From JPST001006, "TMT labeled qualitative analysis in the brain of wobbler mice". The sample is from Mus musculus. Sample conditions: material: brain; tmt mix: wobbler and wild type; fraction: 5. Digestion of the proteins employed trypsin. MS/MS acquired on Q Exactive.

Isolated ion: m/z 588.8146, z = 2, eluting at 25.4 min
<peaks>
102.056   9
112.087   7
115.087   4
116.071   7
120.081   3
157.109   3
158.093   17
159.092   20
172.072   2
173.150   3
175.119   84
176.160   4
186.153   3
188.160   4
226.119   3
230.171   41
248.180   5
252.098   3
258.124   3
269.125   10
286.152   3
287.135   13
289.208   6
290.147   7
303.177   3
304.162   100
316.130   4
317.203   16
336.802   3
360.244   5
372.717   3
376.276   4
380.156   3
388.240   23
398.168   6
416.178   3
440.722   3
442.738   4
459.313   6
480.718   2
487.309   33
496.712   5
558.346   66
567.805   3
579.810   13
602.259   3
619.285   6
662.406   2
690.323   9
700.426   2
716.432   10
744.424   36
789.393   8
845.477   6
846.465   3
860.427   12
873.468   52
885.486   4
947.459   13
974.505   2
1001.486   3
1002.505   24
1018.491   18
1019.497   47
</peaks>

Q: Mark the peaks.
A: y1 +R at 175.12 | y2 +E at 304.16 | y4 +WE at 619.29 | y5 +A at 690.32 | y6 +V at 789.39 | y7 +A at 860.43 | b1 +[TMT6plex]-S at 317.20 | b2 +A at 388.24 | b3 +V at 487.31 | b4 +A at 558.35 | b5 +W at 744.42 | b6 +E at 873.47 | b7 +E at 1002.51 | y1-H2O at 157.11 | y1-NH3 at 158.09 | y2-H2O at 286.15 | y2-NH3 at 287.14 | y3-NH3 at 416.18 | y4-NH3 at 602.26 | a1 at 289.21 | a2 at 360.24 | a3 at 459.31 | a5 at 716.43 | a6 at 845.48 | parent-H2O^2 at 579.81 | int. AW at 258.12 | int. WE at 316.13 | immonium E at 102.06 | immonium R-NH3 at 112.09 | immonium W at 159.09 | intact tag at 230.17

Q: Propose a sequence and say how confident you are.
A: [TMT6plex]-SAVAWEER
Posterior probability: 99%